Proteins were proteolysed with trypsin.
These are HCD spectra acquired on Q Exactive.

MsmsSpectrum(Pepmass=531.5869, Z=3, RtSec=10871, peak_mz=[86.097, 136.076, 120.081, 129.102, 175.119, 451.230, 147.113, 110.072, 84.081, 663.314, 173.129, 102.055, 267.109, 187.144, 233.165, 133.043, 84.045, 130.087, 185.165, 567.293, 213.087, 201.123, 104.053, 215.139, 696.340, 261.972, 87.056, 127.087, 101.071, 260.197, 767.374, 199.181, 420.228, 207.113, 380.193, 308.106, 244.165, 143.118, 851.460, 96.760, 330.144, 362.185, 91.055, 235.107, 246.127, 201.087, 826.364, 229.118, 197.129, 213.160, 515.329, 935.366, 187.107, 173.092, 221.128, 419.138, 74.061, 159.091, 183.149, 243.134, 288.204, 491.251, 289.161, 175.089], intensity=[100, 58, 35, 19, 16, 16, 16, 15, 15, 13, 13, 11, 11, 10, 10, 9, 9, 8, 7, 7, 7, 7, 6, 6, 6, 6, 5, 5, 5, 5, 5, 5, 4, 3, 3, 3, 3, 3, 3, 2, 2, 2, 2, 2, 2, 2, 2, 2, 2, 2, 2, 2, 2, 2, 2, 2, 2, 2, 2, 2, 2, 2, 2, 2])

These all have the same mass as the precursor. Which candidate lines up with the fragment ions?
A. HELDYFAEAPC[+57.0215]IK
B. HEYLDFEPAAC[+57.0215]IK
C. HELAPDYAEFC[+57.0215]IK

The peptide is HELAPDYAEFC[+57.0215]IK (C).

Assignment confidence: 0.99
Assigned peaks: 147.113 y1, 74.061 y1^2, 260.197 y2, 420.228 y3, 567.293 y4, 696.340 y5, 767.374 y6, 267.109 b2, 380.193 b3, 451.230 b4, 663.314 b6, 129.102 y1-18, 130.087 y1-17, 362.185 b3-18, 173.092 int(AE-28), 201.087 int(AE), 207.113 int(YA-28), 213.087 int(PD), 215.139 int(EL-28), 235.107 int(YA), 243.134 int(EL), 308.106 int(FC[+57.0215]), 84.045 Imm-E-18, 84.081 Imm-K-17, 86.097 Imm-L/I, 102.055 Imm-E, 110.072 Imm-H, 120.081 Imm-F, 133.043 Imm-C(cam), 136.076 Imm-Y